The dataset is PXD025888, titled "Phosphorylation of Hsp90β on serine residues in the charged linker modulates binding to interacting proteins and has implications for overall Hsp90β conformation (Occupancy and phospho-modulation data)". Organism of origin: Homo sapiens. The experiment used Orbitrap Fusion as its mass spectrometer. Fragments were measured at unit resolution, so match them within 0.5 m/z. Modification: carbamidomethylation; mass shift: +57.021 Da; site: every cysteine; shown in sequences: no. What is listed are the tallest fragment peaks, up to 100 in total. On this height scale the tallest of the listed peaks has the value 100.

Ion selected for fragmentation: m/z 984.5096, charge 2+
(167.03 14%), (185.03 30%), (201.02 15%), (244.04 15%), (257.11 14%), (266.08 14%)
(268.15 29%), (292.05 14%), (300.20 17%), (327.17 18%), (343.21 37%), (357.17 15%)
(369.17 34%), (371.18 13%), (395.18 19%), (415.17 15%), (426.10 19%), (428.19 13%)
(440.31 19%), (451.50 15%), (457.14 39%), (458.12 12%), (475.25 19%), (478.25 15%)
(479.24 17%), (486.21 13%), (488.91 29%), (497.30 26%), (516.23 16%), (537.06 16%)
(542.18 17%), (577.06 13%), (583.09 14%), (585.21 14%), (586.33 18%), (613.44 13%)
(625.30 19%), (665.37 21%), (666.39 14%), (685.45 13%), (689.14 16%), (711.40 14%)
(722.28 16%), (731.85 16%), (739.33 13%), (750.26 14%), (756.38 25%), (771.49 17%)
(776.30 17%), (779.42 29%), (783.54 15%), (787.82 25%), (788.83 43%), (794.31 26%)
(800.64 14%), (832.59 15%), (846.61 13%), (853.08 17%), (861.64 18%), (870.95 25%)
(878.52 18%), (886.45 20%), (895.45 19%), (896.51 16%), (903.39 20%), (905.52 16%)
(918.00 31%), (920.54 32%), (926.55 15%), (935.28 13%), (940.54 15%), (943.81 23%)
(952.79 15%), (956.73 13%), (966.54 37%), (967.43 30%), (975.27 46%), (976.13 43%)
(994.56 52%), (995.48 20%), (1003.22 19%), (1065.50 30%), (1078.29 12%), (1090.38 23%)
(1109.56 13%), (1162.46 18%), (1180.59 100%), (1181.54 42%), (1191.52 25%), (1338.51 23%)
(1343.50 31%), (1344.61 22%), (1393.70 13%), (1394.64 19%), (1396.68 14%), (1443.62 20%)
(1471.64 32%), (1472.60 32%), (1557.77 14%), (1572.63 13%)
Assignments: {"1180.59": "b11+", "994.56": "b9+", "975.27": "p-H2O++", "1181.54": "b11+ 13C", "369.17": "y3+", "1471.64": "b13+", "1472.60": "b13+ 13C", "1343.50": "b12+", "1065.50": "b10+", "268.15": "y2+", "497.30": "y4+", "794.31": "b7+", "1344.61": "b12+ 13C", "665.37": "b6+", "903.39": "y7+", "1443.62": "a13+", "995.48": "b9+ 13C", "395.18": "b3+", "625.30": "y5+", "895.45": "b8+", "1162.46": "b11-H2O+", "776.30": "b7-H2O+", "266.08": "b2+"}
Shortlist:
- R(+10.01)VEAAQETVADYQQTIK(+8.01) | secure
Elemental formula: C71[13C]12H136N18[15N]6O30
Monoisotopic mass: 1967.0079 Da
Error: -1.6 ppm
Matched intensity: 32%
Source protein: Dynactin subunit 1 (DCTN1, Q14203)
Location: 502-518
Organism: Homo sapiens
Precursor neutral mass: 1967.005 Da